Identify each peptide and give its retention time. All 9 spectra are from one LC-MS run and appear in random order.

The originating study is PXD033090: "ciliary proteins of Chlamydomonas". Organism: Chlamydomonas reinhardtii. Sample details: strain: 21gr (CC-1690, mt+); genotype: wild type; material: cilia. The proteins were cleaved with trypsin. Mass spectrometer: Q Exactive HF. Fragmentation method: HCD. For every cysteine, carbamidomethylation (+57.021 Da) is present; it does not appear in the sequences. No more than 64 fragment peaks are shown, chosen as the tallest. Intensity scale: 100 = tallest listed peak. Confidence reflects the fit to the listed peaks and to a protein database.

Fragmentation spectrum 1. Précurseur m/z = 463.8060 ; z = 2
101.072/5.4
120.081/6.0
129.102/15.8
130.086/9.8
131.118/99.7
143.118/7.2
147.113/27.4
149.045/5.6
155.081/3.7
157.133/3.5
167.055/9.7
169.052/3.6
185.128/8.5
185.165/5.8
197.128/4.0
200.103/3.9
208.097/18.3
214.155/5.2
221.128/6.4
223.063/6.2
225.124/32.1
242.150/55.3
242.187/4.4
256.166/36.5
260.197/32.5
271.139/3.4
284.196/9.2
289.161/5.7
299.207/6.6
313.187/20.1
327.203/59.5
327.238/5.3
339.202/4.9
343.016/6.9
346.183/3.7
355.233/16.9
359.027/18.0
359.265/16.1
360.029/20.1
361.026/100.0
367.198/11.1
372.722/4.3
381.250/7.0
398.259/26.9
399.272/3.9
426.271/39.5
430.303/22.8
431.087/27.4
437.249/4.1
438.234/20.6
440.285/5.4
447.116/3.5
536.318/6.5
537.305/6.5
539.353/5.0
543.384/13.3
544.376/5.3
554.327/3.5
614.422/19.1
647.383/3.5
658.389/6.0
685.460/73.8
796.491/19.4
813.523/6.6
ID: LQAALAVIK 0.99
What each peak is:
101.072/5.4 <Imm-Q>
120.081/6.0 <n/a>
129.102/15.8 <y1-H2O>
130.086/9.8 <y1-NH3>
131.118/99.7 <n/a>
143.118/7.2 <n/a>
147.113/27.4 <y1>
149.045/5.6 <n/a>
155.081/3.7 <n/a>
157.133/3.5 <n/a>
167.055/9.7 <n/a>
169.052/3.6 <n/a>
185.128/8.5 <n/a>
185.165/5.8 <n/a>
197.128/4.0 <n/a>
200.103/3.9 <n/a>
208.097/18.3 <n/a>
214.155/5.2 <a2>
221.128/6.4 <n/a>
223.063/6.2 <n/a>
225.124/32.1 <b2-NH3>
242.150/55.3 <b2>
242.187/4.4 <y2-H2O>
256.166/36.5 <int AAL>
260.197/32.5 <y2>
271.139/3.4 <int QAA>
284.196/9.2 <int LAV>
289.161/5.7 <n/a>
299.207/6.6 <n/a>
313.187/20.1 <b3>
327.203/59.5 <int AALA>
327.238/5.3 <n/a>
339.202/4.9 <n/a>
343.016/6.9 <n/a>
346.183/3.7 <n/a>
355.233/16.9 <int ALAV>
359.027/18.0 <n/a>
359.265/16.1 <y3>
360.029/20.1 <n/a>
361.026/100.0 <n/a>
367.198/11.1 <b4-NH3>
372.722/4.3 <n/a>
381.250/7.0 <n/a>
398.259/26.9 <n/a>
399.272/3.9 <n/a>
426.271/39.5 <n/a>
430.303/22.8 <y4>
431.087/27.4 <n/a>
437.249/4.1 <n/a>
438.234/20.6 <n/a>
440.285/5.4 <n/a>
447.116/3.5 <n/a>
536.318/6.5 <n/a>
537.305/6.5 <n/a>
539.353/5.0 <n/a>
543.384/13.3 <y5>
544.376/5.3 <n/a>
554.327/3.5 <n/a>
614.422/19.1 <y6>
647.383/3.5 <n/a>
658.389/6.0 <n/a>
685.460/73.8 <y7>
796.491/19.4 <y8-NH3>
813.523/6.6 <y8>
RT (min): 70.6

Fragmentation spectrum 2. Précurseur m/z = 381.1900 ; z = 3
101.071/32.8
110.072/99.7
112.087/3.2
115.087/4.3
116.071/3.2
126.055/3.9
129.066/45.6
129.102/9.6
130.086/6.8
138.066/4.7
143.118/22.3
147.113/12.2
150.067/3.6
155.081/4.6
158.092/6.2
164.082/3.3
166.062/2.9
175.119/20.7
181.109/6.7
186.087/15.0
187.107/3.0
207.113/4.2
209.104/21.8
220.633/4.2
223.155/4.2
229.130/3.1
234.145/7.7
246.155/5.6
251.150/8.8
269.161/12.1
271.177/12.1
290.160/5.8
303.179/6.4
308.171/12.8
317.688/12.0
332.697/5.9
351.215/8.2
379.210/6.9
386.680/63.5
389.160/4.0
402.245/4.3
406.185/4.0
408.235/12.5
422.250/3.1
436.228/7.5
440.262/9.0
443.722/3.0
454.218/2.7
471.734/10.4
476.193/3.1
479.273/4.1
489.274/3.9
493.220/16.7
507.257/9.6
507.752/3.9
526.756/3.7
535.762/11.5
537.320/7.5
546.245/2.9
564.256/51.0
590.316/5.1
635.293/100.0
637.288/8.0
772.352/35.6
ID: AGAGLHAASCAR 0.99
What each peak is:
101.071/32.8 <a2>
110.072/99.7 <Imm-H>
112.087/3.2 <Imm-R-NH3>
115.087/4.3 <n/a>
116.071/3.2 <n/a>
126.055/3.9 <n/a>
129.066/45.6 <b2>
129.102/9.6 <n/a>
130.086/6.8 <n/a>
138.066/4.7 <n/a>
143.118/22.3 <n/a>
147.113/12.2 <n/a>
150.067/3.6 <n/a>
155.081/4.6 <n/a>
158.092/6.2 <y1-NH3>
164.082/3.3 <n/a>
166.062/2.9 <n/a>
175.119/20.7 <y1>
181.109/6.7 <int HA-CO>
186.087/15.0 <int GAG>
187.107/3.0 <n/a>
207.113/4.2 <n/a>
209.104/21.8 <int HA>
220.633/4.2 <n/a>
223.155/4.2 <int LH-CO>
229.130/3.1 <y2-NH3>
234.145/7.7 <n/a>
246.155/5.6 <y2>
251.150/8.8 <int LH>
269.161/12.1 <n/a>
271.177/12.1 <n/a>
290.160/5.8 <n/a>
303.179/6.4 <n/a>
308.171/12.8 <int GLH>
317.688/12.0 <n/a>
332.697/5.9 <n/a>
351.215/8.2 <n/a>
379.210/6.9 <int AGLH>
386.680/63.5 <y7^2>
389.160/4.0 <y3-NH3>
402.245/4.3 <n/a>
406.185/4.0 <y3>
408.235/12.5 <n/a>
422.250/3.1 <n/a>
436.228/7.5 <n/a>
440.262/9.0 <n/a>
443.722/3.0 <n/a>
454.218/2.7 <n/a>
471.734/10.4 <y9^2>
476.193/3.1 <y4-NH3>
479.273/4.1 <n/a>
489.274/3.9 <n/a>
493.220/16.7 <y4>
507.257/9.6 <y10^2>
507.752/3.9 <n/a>
526.756/3.7 <y11-H2O^2>
535.762/11.5 <y11^2>
537.320/7.5 <n/a>
546.245/2.9 <y5-H2O>
564.256/51.0 <y5>
590.316/5.1 <n/a>
635.293/100.0 <y6>
637.288/8.0 <n/a>
772.352/35.6 <y7>
RT (min): 5.7

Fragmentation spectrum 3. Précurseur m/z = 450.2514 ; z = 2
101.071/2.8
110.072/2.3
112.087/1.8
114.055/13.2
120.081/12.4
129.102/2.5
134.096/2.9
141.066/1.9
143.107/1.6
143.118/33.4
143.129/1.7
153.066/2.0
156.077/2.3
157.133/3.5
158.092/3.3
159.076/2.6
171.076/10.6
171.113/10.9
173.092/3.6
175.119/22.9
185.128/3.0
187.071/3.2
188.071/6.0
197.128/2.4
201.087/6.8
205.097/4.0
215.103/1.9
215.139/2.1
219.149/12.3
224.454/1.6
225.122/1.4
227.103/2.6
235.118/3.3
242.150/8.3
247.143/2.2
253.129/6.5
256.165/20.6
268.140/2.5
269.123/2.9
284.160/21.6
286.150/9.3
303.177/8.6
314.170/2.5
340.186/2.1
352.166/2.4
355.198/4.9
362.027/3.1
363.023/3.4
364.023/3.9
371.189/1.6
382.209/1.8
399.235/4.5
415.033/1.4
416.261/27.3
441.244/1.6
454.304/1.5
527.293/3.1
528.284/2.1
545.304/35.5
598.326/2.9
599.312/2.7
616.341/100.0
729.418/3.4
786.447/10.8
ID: [+42.0106]-AGLAELQR 0.98
What each peak is:
101.071/2.8 <Imm-Q>
110.072/2.3 <n/a>
112.087/1.8 <Imm-R-NH3>
114.055/13.2 <b1>
120.081/12.4 <n/a>
129.102/2.5 <n/a>
134.096/2.9 <n/a>
141.066/1.9 <n/a>
143.107/1.6 <n/a>
143.118/33.4 <int GL-CO>
143.129/1.7 <n/a>
153.066/2.0 <b2-H2O>
156.077/2.3 <n/a>
157.133/3.5 <int LA-CO>
158.092/3.3 <y1-NH3>
159.076/2.6 <n/a>
171.076/10.6 <b2>
171.113/10.9 <int GL>
173.092/3.6 <int AE-CO>
175.119/22.9 <y1>
185.128/3.0 <int LA>
187.071/3.2 <n/a>
188.071/6.0 <n/a>
197.128/2.4 <n/a>
201.087/6.8 <int AE>
205.097/4.0 <n/a>
215.103/1.9 <n/a>
215.139/2.1 <n/a>
219.149/12.3 <n/a>
224.454/1.6 <n/a>
225.122/1.4 <n/a>
227.103/2.6 <n/a>
235.118/3.3 <n/a>
242.150/8.3 <int LQ>
247.143/2.2 <n/a>
253.129/6.5 <n/a>
256.165/20.6 <a3>
268.140/2.5 <n/a>
269.123/2.9 <n/a>
284.160/21.6 <b3>
286.150/9.3 <y2-NH3>
303.177/8.6 <y2>
314.170/2.5 <int LAE>
340.186/2.1 <n/a>
352.166/2.4 <n/a>
355.198/4.9 <b4>
362.027/3.1 <n/a>
363.023/3.4 <n/a>
364.023/3.9 <n/a>
371.189/1.6 <int ELQ>
382.209/1.8 <n/a>
399.235/4.5 <y3-NH3>
415.033/1.4 <n/a>
416.261/27.3 <y3>
441.244/1.6 <prec-H2O^2>
454.304/1.5 <n/a>
527.293/3.1 <y4-H2O>
528.284/2.1 <n/a>
545.304/35.5 <y4>
598.326/2.9 <y5-H2O>
599.312/2.7 <y5-NH3>
616.341/100.0 <y5>
729.418/3.4 <y6>
786.447/10.8 <y7>
RT (min): 71.6

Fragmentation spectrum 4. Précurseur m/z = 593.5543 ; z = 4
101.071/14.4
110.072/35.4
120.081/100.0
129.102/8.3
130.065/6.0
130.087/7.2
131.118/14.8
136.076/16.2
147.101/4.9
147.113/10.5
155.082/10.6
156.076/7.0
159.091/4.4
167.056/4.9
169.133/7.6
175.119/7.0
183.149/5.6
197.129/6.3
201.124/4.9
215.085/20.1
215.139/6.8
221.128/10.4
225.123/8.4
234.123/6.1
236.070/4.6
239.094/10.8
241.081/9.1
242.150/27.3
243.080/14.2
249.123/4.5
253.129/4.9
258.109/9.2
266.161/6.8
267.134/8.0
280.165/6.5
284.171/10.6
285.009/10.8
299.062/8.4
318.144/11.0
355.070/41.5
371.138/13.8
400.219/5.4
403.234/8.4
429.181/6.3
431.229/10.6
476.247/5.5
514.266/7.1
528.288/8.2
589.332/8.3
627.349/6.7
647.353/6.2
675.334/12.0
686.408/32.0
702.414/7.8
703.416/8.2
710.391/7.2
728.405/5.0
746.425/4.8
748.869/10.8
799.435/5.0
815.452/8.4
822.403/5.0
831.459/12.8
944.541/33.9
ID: LPGYPVTFFAEEHHVYSLHK 0.99
What each peak is:
101.071/14.4 <n/a>
110.072/35.4 <Imm-H>
120.081/100.0 <Imm-F>
129.102/8.3 <y1-H2O>
130.065/6.0 <n/a>
130.087/7.2 <y1-NH3>
131.118/14.8 <n/a>
136.076/16.2 <Imm-Y>
147.101/4.9 <n/a>
147.113/10.5 <y1>
155.082/10.6 <n/a>
156.076/7.0 <n/a>
159.091/4.4 <n/a>
167.056/4.9 <n/a>
169.133/7.6 <n/a>
175.119/7.0 <n/a>
183.149/5.6 <a2>
197.129/6.3 <n/a>
201.124/4.9 <n/a>
215.085/20.1 <n/a>
215.139/6.8 <n/a>
221.128/10.4 <n/a>
225.123/8.4 <n/a>
234.123/6.1 <n/a>
236.070/4.6 <n/a>
239.094/10.8 <n/a>
241.081/9.1 <n/a>
242.150/27.3 <n/a>
243.080/14.2 <n/a>
249.123/4.5 <n/a>
253.129/4.9 <n/a>
258.109/9.2 <n/a>
266.161/6.8 <y2-H2O>
267.134/8.0 <n/a>
280.165/6.5 <n/a>
284.171/10.6 <y2>
285.009/10.8 <n/a>
299.062/8.4 <n/a>
318.144/11.0 <int PGY>
355.070/41.5 <n/a>
371.138/13.8 <n/a>
400.219/5.4 <n/a>
403.234/8.4 <a4>
429.181/6.3 <n/a>
431.229/10.6 <b4>
476.247/5.5 <n/a>
514.266/7.1 <int PGYPV>
528.288/8.2 <b5>
589.332/8.3 <n/a>
627.349/6.7 <b6>
647.353/6.2 <y5>
675.334/12.0 <y11^2>
686.408/32.0 <n/a>
702.414/7.8 <n/a>
703.416/8.2 <n/a>
710.391/7.2 <b7-H2O>
728.405/5.0 <b7>
746.425/4.8 <y6>
748.869/10.8 <y12^2>
799.435/5.0 <n/a>
815.452/8.4 <n/a>
822.403/5.0 <y13^2>
831.459/12.8 <n/a>
944.541/33.9 <n/a>
RT (min): 109.3

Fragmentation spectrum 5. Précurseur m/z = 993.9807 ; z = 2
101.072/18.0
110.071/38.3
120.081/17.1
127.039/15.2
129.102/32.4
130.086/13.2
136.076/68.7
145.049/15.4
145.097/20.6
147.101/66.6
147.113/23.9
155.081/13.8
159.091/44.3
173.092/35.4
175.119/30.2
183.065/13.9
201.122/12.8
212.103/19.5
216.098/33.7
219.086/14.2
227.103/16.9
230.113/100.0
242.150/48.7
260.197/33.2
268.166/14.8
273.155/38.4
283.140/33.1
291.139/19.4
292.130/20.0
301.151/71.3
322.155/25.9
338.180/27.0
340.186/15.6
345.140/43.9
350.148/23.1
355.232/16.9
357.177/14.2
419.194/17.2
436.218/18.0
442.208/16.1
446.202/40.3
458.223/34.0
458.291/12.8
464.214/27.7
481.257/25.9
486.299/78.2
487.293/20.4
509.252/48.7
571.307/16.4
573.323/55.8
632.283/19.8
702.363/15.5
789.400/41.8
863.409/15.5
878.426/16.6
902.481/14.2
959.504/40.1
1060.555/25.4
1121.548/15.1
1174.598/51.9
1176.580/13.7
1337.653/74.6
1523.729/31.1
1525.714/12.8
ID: TAGAYWYNTGLSESPELK 0.99
What each peak is:
101.072/18.0 <n/a>
110.071/38.3 <n/a>
120.081/17.1 <n/a>
127.039/15.2 <n/a>
129.102/32.4 <y1-H2O>
130.086/13.2 <y1-NH3>
136.076/68.7 <Imm-Y>
145.049/15.4 <n/a>
145.097/20.6 <a2>
147.101/66.6 <n/a>
147.113/23.9 <y1>
155.081/13.8 <b2-H2O>
159.091/44.3 <Imm-W>
173.092/35.4 <b2>
175.119/30.2 <n/a>
183.065/13.9 <n/a>
201.122/12.8 <int LS>
212.103/19.5 <b3-H2O>
216.098/33.7 <int NT>
219.086/14.2 <n/a>
227.103/16.9 <int PE>
230.113/100.0 <b3>
242.150/48.7 <n/a>
260.197/33.2 <y2>
268.166/14.8 <n/a>
273.155/38.4 <a4>
283.140/33.1 <b4-H2O>
291.139/19.4 <n/a>
292.130/20.0 <int GAY>
301.151/71.3 <b4>
322.155/25.9 <int YW-CO>
338.180/27.0 <n/a>
340.186/15.6 <int PEL>
345.140/43.9 <n/a>
350.148/23.1 <int YW>
355.232/16.9 <n/a>
357.177/14.2 <n/a>
419.194/17.2 <n/a>
436.218/18.0 <a5>
442.208/16.1 <n/a>
446.202/40.3 <b5-H2O>
458.223/34.0 <n/a>
458.291/12.8 <n/a>
464.214/27.7 <b5>
481.257/25.9 <n/a>
486.299/78.2 <y4>
487.293/20.4 <n/a>
509.252/48.7 <n/a>
571.307/16.4 <n/a>
573.323/55.8 <y5>
632.283/19.8 <b6-H2O>
702.363/15.5 <y6>
789.400/41.8 <y7>
863.409/15.5 <n/a>
878.426/16.6 <n/a>
902.481/14.2 <y8>
959.504/40.1 <y9>
1060.555/25.4 <y10>
1121.548/15.1 <n/a>
1174.598/51.9 <y11>
1176.580/13.7 <n/a>
1337.653/74.6 <y12>
1523.729/31.1 <y13>
1525.714/12.8 <n/a>
RT (min): 109.7

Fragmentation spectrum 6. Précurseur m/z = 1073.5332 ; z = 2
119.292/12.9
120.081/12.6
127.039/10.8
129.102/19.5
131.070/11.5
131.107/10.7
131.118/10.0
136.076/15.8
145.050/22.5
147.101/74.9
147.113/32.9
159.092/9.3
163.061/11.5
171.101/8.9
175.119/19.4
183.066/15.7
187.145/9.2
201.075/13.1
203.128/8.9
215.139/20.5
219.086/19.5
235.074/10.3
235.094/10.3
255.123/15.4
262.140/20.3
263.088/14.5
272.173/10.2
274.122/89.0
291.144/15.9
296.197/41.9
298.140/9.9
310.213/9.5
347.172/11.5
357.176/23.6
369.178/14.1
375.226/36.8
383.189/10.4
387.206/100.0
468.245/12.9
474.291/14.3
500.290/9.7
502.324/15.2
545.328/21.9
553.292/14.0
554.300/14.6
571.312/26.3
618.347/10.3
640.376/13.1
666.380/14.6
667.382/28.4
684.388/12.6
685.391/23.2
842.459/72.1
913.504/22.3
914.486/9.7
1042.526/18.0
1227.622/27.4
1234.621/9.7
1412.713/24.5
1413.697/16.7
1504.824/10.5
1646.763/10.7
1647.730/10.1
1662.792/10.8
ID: LCLISM[+15.9949]GQGQEAPAEAVLDK 0.99
What each peak is:
119.292/12.9 <n/a>
120.081/12.6 <n/a>
127.039/10.8 <n/a>
129.102/19.5 <y1-H2O>
131.070/11.5 <n/a>
131.107/10.7 <n/a>
131.118/10.0 <n/a>
136.076/15.8 <n/a>
145.050/22.5 <n/a>
147.101/74.9 <n/a>
147.113/32.9 <y1>
159.092/9.3 <n/a>
163.061/11.5 <n/a>
171.101/8.9 <n/a>
175.119/19.4 <n/a>
183.066/15.7 <n/a>
187.145/9.2 <n/a>
201.075/13.1 <n/a>
203.128/8.9 <n/a>
215.139/20.5 <n/a>
219.086/19.5 <n/a>
235.074/10.3 <n/a>
235.094/10.3 <n/a>
255.123/15.4 <n/a>
262.140/20.3 <y2>
263.088/14.5 <n/a>
272.173/10.2 <n/a>
274.122/89.0 <b2>
291.144/15.9 <n/a>
296.197/41.9 <n/a>
298.140/9.9 <int EAP>
310.213/9.5 <n/a>
347.172/11.5 <n/a>
357.176/23.6 <n/a>
369.178/14.1 <int EAPA>
375.226/36.8 <y3>
383.189/10.4 <n/a>
387.206/100.0 <b3>
468.245/12.9 <int PAEAV>
474.291/14.3 <y4>
500.290/9.7 <b4>
502.324/15.2 <n/a>
545.328/21.9 <y5>
553.292/14.0 <n/a>
554.300/14.6 <n/a>
571.312/26.3 <n/a>
618.347/10.3 <n/a>
640.376/13.1 <n/a>
666.380/14.6 <n/a>
667.382/28.4 <n/a>
684.388/12.6 <n/a>
685.391/23.2 <n/a>
842.459/72.1 <y8>
913.504/22.3 <y9>
914.486/9.7 <n/a>
1042.526/18.0 <y10>
1227.622/27.4 <y12>
1234.621/9.7 <n/a>
1412.713/24.5 <y14>
1413.697/16.7 <n/a>
1504.824/10.5 <n/a>
1646.763/10.7 <y16>
1647.730/10.1 <n/a>
1662.792/10.8 <n/a>
RT (min): 110.2

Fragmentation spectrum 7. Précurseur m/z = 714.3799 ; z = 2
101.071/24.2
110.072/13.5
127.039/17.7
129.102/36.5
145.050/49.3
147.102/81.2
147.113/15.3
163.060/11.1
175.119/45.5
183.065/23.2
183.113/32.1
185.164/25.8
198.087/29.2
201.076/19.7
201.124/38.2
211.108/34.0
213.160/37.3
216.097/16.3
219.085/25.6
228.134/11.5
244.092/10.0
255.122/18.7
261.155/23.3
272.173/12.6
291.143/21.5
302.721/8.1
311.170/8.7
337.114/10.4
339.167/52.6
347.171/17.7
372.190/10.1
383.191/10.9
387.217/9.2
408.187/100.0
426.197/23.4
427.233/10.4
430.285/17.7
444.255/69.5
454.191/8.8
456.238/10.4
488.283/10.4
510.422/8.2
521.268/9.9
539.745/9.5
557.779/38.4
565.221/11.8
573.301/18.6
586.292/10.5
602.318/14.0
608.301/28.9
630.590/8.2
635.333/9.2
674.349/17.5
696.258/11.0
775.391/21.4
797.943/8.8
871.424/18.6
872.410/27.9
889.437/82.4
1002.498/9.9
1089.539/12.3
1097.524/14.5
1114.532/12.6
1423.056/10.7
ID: LVTPEDVEDVRR 0.99
What each peak is:
101.071/24.2 <n/a>
110.072/13.5 <n/a>
127.039/17.7 <n/a>
129.102/36.5 <n/a>
145.050/49.3 <n/a>
147.102/81.2 <n/a>
147.113/15.3 <n/a>
163.060/11.1 <n/a>
175.119/45.5 <y1>
183.065/23.2 <n/a>
183.113/32.1 <n/a>
185.164/25.8 <a2>
198.087/29.2 <n/a>
201.076/19.7 <n/a>
201.124/38.2 <n/a>
211.108/34.0 <n/a>
213.160/37.3 <b2>
216.097/16.3 <n/a>
219.085/25.6 <n/a>
228.134/11.5 <n/a>
244.092/10.0 <n/a>
255.122/18.7 <n/a>
261.155/23.3 <n/a>
272.173/12.6 <n/a>
291.143/21.5 <n/a>
302.721/8.1 <n/a>
311.170/8.7 <n/a>
337.114/10.4 <n/a>
339.167/52.6 <n/a>
347.171/17.7 <n/a>
372.190/10.1 <n/a>
383.191/10.9 <n/a>
387.217/9.2 <y6^2>
408.187/100.0 <n/a>
426.197/23.4 <n/a>
427.233/10.4 <n/a>
430.285/17.7 <y3>
444.255/69.5 <n/a>
454.191/8.8 <n/a>
456.238/10.4 <n/a>
488.283/10.4 <n/a>
510.422/8.2 <n/a>
521.268/9.9 <n/a>
539.745/9.5 <n/a>
557.779/38.4 <y9^2>
565.221/11.8 <n/a>
573.301/18.6 <n/a>
586.292/10.5 <n/a>
602.318/14.0 <n/a>
608.301/28.9 <y10^2>
630.590/8.2 <n/a>
635.333/9.2 <n/a>
674.349/17.5 <y5>
696.258/11.0 <n/a>
775.391/21.4 <n/a>
797.943/8.8 <n/a>
871.424/18.6 <y7-NH3>
872.410/27.9 <n/a>
889.437/82.4 <n/a>
1002.498/9.9 <n/a>
1089.539/12.3 <n/a>
1097.524/14.5 <b10>
1114.532/12.6 <y9>
1423.056/10.7 <n/a>
RT (min): 54.4

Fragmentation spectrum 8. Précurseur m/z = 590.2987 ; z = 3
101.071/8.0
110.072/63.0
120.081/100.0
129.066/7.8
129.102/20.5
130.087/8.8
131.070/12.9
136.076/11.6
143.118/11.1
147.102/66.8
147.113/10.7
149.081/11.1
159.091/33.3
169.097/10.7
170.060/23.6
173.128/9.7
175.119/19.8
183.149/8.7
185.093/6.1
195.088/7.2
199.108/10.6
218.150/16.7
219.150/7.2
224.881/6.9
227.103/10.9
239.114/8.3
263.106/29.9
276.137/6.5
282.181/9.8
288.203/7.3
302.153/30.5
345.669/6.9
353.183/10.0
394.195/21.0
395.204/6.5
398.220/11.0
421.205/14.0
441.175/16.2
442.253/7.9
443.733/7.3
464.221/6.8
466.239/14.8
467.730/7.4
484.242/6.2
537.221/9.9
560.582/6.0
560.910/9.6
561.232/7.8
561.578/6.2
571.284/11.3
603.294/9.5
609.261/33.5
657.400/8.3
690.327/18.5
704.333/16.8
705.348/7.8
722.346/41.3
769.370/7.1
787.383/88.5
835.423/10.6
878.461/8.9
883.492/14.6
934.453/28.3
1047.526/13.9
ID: HTSDPALLFPSHAYGR 0.99
What each peak is:
101.071/8.0 <n/a>
110.072/63.0 <Imm-H>
120.081/100.0 <Imm-F>
129.066/7.8 <n/a>
129.102/20.5 <n/a>
130.087/8.8 <n/a>
131.070/12.9 <n/a>
136.076/11.6 <Imm-Y>
143.118/11.1 <n/a>
147.102/66.8 <n/a>
147.113/10.7 <n/a>
149.081/11.1 <n/a>
159.091/33.3 <n/a>
169.097/10.7 <int PA>
170.060/23.6 <n/a>
173.128/9.7 <n/a>
175.119/19.8 <y1>
183.149/8.7 <n/a>
185.093/6.1 <int PS>
195.088/7.2 <n/a>
199.108/10.6 <n/a>
218.150/16.7 <n/a>
219.150/7.2 <n/a>
224.881/6.9 <n/a>
227.103/10.9 <n/a>
239.114/8.3 <b2>
263.106/29.9 <n/a>
276.137/6.5 <n/a>
282.181/9.8 <int PAL>
288.203/7.3 <n/a>
302.153/30.5 <y5^2>
345.669/6.9 <y6^2>
353.183/10.0 <n/a>
394.195/21.0 <y7^2>
395.204/6.5 <y3>
398.220/11.0 <n/a>
421.205/14.0 <n/a>
441.175/16.2 <b4>
442.253/7.9 <n/a>
443.733/7.3 <n/a>
464.221/6.8 <n/a>
466.239/14.8 <y4>
467.730/7.4 <y8^2>
484.242/6.2 <n/a>
537.221/9.9 <n/a>
560.582/6.0 <n/a>
560.910/9.6 <n/a>
561.232/7.8 <n/a>
561.578/6.2 <n/a>
571.284/11.3 <n/a>
603.294/9.5 <y5>
609.261/33.5 <b6>
657.400/8.3 <n/a>
690.327/18.5 <y6>
704.333/16.8 <b7-H2O>
705.348/7.8 <n/a>
722.346/41.3 <b7>
769.370/7.1 <b14^2>
787.383/88.5 <y7>
835.423/10.6 <b8>
878.461/8.9 <n/a>
883.492/14.6 <n/a>
934.453/28.3 <y8>
1047.526/13.9 <y9>
RT (min): 72.1

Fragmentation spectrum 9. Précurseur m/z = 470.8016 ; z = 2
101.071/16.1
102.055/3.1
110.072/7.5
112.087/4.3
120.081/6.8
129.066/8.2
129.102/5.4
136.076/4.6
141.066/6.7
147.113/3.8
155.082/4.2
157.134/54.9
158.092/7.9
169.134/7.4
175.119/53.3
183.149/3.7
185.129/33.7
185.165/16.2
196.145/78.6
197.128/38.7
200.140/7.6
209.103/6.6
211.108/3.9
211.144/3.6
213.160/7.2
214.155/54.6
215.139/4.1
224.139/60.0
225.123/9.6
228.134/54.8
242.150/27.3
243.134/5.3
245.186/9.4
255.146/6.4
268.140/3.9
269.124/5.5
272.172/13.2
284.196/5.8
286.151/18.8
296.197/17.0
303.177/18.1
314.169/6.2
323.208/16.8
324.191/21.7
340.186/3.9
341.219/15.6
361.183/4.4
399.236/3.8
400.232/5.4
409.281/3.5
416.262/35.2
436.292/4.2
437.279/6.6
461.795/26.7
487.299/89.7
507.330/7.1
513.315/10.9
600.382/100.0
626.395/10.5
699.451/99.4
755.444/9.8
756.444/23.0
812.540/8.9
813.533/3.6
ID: QLVLAIQR 0.99
What each peak is:
101.071/16.1 <a1>
102.055/3.1 <n/a>
110.072/7.5 <n/a>
112.087/4.3 <Imm-R-NH3>
120.081/6.8 <n/a>
129.066/8.2 <n/a>
129.102/5.4 <n/a>
136.076/4.6 <n/a>
141.066/6.7 <n/a>
147.113/3.8 <n/a>
155.082/4.2 <n/a>
157.134/54.9 <int LA-CO>
158.092/7.9 <y1-NH3>
169.134/7.4 <n/a>
175.119/53.3 <y1>
183.149/3.7 <n/a>
185.129/33.7 <int LA>
185.165/16.2 <int LV-CO>
196.145/78.6 <n/a>
197.128/38.7 <n/a>
200.140/7.6 <n/a>
209.103/6.6 <n/a>
211.108/3.9 <n/a>
211.144/3.6 <n/a>
213.160/7.2 <int LV>
214.155/54.6 <a2>
215.139/4.1 <n/a>
224.139/60.0 <b2-H2O>
225.123/9.6 <b2-NH3>
228.134/54.8 <n/a>
242.150/27.3 <b2>
243.134/5.3 <n/a>
245.186/9.4 <n/a>
255.146/6.4 <n/a>
268.140/3.9 <n/a>
269.124/5.5 <n/a>
272.172/13.2 <n/a>
284.196/5.8 <int VLA>
286.151/18.8 <y2-NH3>
296.197/17.0 <n/a>
303.177/18.1 <y2>
314.169/6.2 <n/a>
323.208/16.8 <b3-H2O>
324.191/21.7 <b3-NH3>
340.186/3.9 <n/a>
341.219/15.6 <b3>
361.183/4.4 <n/a>
399.236/3.8 <y3-NH3>
400.232/5.4 <n/a>
409.281/3.5 <n/a>
416.262/35.2 <y3>
436.292/4.2 <b4-H2O>
437.279/6.6 <b4-NH3>
461.795/26.7 <prec-H2O^2>
487.299/89.7 <y4>
507.330/7.1 <b5-H2O>
513.315/10.9 <n/a>
600.382/100.0 <y5>
626.395/10.5 <n/a>
699.451/99.4 <y6>
755.444/9.8 <n/a>
756.444/23.0 <n/a>
812.540/8.9 <y7>
813.533/3.6 <n/a>
RT (min): 67.2